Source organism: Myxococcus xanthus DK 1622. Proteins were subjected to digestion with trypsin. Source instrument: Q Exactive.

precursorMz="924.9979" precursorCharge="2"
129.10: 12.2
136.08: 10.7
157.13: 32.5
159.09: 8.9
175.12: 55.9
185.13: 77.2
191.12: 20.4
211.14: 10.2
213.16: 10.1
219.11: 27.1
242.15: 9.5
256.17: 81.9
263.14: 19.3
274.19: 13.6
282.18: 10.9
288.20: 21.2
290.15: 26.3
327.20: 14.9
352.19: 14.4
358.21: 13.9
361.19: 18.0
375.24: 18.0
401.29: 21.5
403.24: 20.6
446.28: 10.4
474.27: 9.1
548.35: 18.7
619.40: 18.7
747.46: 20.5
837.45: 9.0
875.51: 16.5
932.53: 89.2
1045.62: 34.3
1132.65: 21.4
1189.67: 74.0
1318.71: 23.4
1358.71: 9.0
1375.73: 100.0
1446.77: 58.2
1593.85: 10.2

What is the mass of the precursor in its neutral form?
(m/z − 1.00728) × 2 = 1847.981 Da.

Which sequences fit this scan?
#1 ALAFAGEGSLGQQAFLLR: 99%

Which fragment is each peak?
1375.73 [y13], 932.53 [y8], 256.17 [b3], 185.13 [b2], 1189.67 [y11], 1446.77 [y14], 175.12 [y1], 1045.62 [y9], 157.13 [a2], 219.11 [AF internal], 290.15 [AFA internal], 1318.71 [y12], 401.29 [y3], 1132.65 [y10], 288.20 [y2], 403.24 [b4], 747.46 [y6], 191.12 [AF-CO internal], 548.35 [y4], 619.40 [y5], 375.24 [a4], 875.51 [y7], 446.28 [a5], 1593.85 [y15], 474.27 [b5], 1358.71 [y13-NH3]

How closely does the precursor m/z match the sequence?
m/z calculated: 925.0020. Resulting error: -4.4 ppm.

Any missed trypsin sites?
The peptide contains none.

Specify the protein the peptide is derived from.
GTP-binding protein (MXAN_2694, Q1D8W2), residues 309 to 326.